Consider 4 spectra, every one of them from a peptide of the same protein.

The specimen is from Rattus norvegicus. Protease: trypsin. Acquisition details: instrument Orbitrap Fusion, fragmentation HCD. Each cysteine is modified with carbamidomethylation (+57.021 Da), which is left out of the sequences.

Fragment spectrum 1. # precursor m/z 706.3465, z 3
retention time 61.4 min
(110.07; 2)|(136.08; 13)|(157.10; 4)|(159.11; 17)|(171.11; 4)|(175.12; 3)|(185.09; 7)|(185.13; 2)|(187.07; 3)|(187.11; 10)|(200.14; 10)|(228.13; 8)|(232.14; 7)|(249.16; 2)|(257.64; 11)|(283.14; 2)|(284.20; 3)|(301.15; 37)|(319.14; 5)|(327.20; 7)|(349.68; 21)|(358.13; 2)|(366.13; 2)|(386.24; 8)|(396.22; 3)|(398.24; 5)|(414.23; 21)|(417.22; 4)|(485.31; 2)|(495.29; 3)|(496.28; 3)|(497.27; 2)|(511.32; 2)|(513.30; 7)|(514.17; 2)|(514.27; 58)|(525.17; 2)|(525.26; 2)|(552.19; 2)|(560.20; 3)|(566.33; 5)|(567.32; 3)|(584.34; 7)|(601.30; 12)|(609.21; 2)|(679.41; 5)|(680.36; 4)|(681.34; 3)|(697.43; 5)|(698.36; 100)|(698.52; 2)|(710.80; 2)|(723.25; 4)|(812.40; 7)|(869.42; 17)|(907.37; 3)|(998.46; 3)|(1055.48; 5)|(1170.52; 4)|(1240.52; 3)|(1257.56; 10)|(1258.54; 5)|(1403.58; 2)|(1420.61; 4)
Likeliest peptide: SVNIVALYSDGEGNPSPGQGR
Est. probability: 99%
Could also be: nothing close
Fragment ions:
- imm Y, 136.08
- PS-CO internal, 157.10
- a2, 159.11
- VA internal, 171.11
- y1, 175.12
- PS internal, 185.09
- AL internal, 185.13
- GE internal, 187.07
- b2, 187.11
- NI-CO internal, 200.14
- NI internal, 228.13
- y2, 232.14
- y5^2, 257.64
- b3-H2O, 283.14
- IVA internal, 284.20
- b3, 301.15
- VNI internal, 327.20
- y7^2, 349.68
- GEGN internal, 358.13
- YSD internal, 366.13
- a4, 386.24
- b4-H2O, 396.22
- NIVA internal, 398.24
- b4, 414.23
- y4, 417.22
- a5, 485.31
- b5-H2O, 495.29
- b5-NH3, 496.28
- b5, 513.30
- y5, 514.27
- b6-H2O, 566.33
- b6, 584.34
- y6, 601.30
- b7-H2O, 679.41
- b7, 697.43
- y7, 698.36
- y14^2, 710.80
- y8, 812.40
- y9, 869.42
- y10, 998.46
- y11, 1055.48
- y12, 1170.52
- y13-NH3, 1240.52
- y13, 1257.56
- y14-NH3, 1403.58
- y14, 1420.61

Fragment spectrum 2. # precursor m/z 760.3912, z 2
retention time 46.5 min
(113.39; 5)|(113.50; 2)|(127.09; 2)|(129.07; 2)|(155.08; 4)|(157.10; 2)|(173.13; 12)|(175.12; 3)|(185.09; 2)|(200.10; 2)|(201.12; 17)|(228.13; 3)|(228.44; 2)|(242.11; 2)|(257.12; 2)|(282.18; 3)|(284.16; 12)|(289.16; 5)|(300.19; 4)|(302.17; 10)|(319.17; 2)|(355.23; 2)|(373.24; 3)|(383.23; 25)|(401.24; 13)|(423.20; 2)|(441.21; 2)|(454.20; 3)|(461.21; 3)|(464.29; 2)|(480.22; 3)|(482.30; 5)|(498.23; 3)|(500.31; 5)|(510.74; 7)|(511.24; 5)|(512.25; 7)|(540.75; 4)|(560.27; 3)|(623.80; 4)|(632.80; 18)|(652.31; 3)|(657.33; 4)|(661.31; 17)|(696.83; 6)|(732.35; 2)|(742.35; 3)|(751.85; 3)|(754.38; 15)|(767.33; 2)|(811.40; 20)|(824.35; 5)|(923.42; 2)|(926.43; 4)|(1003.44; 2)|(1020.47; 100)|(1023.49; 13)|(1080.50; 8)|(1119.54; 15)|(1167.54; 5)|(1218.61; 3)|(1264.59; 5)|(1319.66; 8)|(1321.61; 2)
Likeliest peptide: TVTVVPVYAEGDGGR
Est. probability: 99%
Could also be: nothing close
Fragment ions:
- a2, 173.13
- y1, 175.12
- b2, 201.12
- VTV-H2O internal, 282.18
- b3-H2O, 284.16
- y3, 289.16
- VTV internal, 300.19
- b3, 302.17
- a4, 373.24
- b4-H2O, 383.23
- b4, 401.24
- y5, 461.21
- b5-H2O, 482.30
- b5, 500.31
- y10^2, 510.74
- y11^2, 560.27
- y8, 824.35
- y9, 923.42
- y10-NH3, 1003.44
- y10, 1020.47
- y11, 1119.54
- y12, 1218.61
- y13, 1319.66

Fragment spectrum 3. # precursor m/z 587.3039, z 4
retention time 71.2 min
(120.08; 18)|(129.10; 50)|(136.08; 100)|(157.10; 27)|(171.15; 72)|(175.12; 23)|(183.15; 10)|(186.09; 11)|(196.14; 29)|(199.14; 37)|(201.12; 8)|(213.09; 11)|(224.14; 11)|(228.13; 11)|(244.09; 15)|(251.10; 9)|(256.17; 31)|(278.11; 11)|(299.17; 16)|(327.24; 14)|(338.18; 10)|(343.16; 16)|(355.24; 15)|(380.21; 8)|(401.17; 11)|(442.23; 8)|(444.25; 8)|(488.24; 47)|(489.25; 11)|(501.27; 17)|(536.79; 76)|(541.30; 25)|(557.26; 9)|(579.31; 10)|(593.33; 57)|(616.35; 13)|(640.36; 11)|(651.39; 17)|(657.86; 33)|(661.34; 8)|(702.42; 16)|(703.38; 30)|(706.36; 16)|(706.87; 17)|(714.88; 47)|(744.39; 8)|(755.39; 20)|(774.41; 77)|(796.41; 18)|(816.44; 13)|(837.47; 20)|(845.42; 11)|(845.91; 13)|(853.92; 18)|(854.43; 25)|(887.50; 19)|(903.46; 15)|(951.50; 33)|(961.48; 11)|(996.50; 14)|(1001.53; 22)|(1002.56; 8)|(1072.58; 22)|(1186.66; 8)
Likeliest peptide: VVGVADVDYNELANIASKPSER
Est. probability: 99%
Could also be: nothing close
Fragment ions:
- VG-CO internal, 129.10
- imm Y, 136.08
- VG internal, 157.10
- a2, 171.15
- y1, 175.12
- AN internal, 186.09
- b2, 199.14
- NI internal, 228.13
- NE internal, 244.09
- b3, 256.17
- YN internal, 278.11
- LAN internal, 299.17
- a4, 327.24
- GVAD internal, 343.16
- b4, 355.24
- ADVD internal, 401.17
- KPSE internal, 442.23
- y8^2, 444.25
- y4, 488.24
- y9^2, 501.27
- y10^2, 536.79
- b6, 541.30
- y11^2, 593.33
- y5, 616.35
- b7, 640.36
- y12^2, 657.86
- y6, 703.38
- y13-NH3^2, 706.36
- y13^2, 714.88
- b8, 755.39
- y7, 774.41
- y14^2, 796.41
- y15-NH3^2, 845.42
- y15-NH3^2 isotope, 845.91
- y15^2, 853.92
- y15^2 isotope, 854.43
- y8, 887.50
- y16^2, 903.46
- y18^2, 996.50
- y9, 1001.53
- y10, 1072.58

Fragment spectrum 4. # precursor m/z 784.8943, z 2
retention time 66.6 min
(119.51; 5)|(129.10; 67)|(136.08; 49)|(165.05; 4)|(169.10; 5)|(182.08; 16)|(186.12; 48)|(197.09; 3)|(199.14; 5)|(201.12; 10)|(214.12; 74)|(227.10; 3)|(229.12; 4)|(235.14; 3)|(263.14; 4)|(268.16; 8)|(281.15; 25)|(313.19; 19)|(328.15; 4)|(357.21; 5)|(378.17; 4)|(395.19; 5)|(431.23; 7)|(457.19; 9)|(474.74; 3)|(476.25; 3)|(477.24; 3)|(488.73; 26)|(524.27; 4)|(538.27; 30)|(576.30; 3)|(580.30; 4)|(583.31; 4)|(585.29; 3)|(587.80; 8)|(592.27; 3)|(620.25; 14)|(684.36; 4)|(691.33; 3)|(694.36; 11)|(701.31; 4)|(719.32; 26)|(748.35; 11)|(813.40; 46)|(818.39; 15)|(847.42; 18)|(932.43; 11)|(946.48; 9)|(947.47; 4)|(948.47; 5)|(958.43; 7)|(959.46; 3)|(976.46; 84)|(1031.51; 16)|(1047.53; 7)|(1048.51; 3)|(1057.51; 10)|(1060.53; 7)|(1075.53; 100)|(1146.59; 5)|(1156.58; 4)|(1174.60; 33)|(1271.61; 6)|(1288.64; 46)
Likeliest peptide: DLKPETEYVVNVY
Est. probability: 99%
Could also be: nothing close
Fragment ions:
- imm Y, 136.08
- y1, 182.08
- VN-CO internal, 186.12
- VV internal, 199.14
- a2, 201.12
- VN internal, 214.12
- PE internal, 227.10
- b2, 229.12
- y2-H2O, 263.14
- y2, 281.15
- VVN internal, 313.19
- PET internal, 328.15
- b3, 357.21
- y3-NH3, 378.17
- y3, 395.19
- PETE internal, 457.19
- y4-H2O, 476.25
- y4-NH3, 477.24
- b8^2, 488.73
- b9^2, 538.27
- y5-NH3, 576.30
- b5, 583.31
- b10^2, 587.80
- PETEY internal, 620.25
- b6, 684.36
- b12^2, 694.36
- PETEYV internal, 719.32
- b7, 813.40
- a8, 948.47
- b8, 976.46
- a9, 1047.53
- b9-H2O, 1057.51
- b9, 1075.53
- b10-H2O, 1156.58
- b10, 1174.60
- b11-NH3, 1271.61
- b11, 1288.64

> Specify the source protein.
Collagen type XII alpha 1 chain (Col12a1, A0A0G2KAJ7).